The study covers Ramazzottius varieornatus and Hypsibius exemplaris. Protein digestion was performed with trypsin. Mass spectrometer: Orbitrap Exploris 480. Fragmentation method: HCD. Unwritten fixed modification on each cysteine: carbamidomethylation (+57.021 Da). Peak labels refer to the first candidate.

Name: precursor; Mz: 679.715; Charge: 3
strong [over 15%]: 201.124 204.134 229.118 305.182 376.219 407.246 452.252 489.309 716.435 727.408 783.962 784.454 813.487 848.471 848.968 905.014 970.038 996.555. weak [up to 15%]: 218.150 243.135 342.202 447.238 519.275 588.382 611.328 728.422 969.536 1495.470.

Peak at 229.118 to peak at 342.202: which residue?
Here the gap is 113.084, a match for leucine or isoleucine (L/I) with its residue mass of 113.084.

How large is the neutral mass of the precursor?
Result 2036.123 Da; calc: (m/z − 1.00728) × 3.

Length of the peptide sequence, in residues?
19 residues in total.

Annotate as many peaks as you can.
y_2 at 204.134; y_3 at 305.182; y_4 at 376.219; y_8 at 716.435; y_9 at 813.487; y_9++ at 407.246; y_14++ at 727.408; y_16++ at 848.471; y_17++ at 905.014; y_18++ at 969.536; b_2 at 229.118; b_3 at 342.202; a_2 at 201.124; int. EI at 243.135; y_16++ M+1 at 848.968; y_18++ M+1 at 970.038

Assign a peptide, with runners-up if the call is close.
1) VEIEIQRLENPGAVLATGK	0.99